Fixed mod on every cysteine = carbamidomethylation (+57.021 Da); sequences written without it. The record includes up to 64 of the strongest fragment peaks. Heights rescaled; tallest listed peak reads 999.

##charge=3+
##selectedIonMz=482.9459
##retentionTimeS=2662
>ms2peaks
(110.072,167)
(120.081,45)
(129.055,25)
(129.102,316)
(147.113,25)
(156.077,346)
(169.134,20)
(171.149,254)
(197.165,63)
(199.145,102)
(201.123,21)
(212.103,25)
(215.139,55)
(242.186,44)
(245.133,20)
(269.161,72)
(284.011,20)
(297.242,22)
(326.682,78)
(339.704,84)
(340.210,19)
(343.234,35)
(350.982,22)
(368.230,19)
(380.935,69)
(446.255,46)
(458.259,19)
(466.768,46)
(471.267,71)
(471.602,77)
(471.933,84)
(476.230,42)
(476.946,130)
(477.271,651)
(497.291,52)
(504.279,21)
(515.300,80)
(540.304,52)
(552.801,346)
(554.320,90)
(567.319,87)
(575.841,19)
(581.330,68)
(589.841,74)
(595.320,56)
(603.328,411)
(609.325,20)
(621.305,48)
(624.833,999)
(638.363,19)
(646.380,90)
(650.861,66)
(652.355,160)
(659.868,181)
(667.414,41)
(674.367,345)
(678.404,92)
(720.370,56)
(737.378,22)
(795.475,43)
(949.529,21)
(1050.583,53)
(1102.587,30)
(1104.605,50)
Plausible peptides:
* KLTPNLQHFVLH, 99%
Precursor mass error: +1.1 ppm
Source protein: Rab proteins geranylgeranyltransferase component A 2 (CHML, P26374)
Species: Homo sapiens
Annotated peaks:
- immonium H, 110.072
- immonium F, 120.081
- y1, 156.077
- internal-PN, 212.103
- internal-LT, 215.139
- b2, 242.186
- y2, 269.161
- y5 2+, 326.682
- b3, 343.234
- y3, 368.230
- b8-NH3 2+, 458.259
- b8 2+, 466.768
- parent-H2O 3+, 476.946
- parent-NH3 3+, 477.271
- y4-H2O, 497.291
- y8 2+, 504.279
- y4, 515.300
- b9 2+, 540.304
- y9 2+, 552.801
- b10-NH3 2+, 581.330
- b10 2+, 589.841
- y10 2+, 603.328
- b11 2+, 646.380
- y11-H2O 2+, 650.861
- y5, 652.355
- y11 2+, 659.868
- b6, 667.414
- internal-PNLQHF, 737.378
- b7, 795.475
- y9, 1104.605

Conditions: The sample was sourced from Homo sapiens. The fragments were produced by HCD.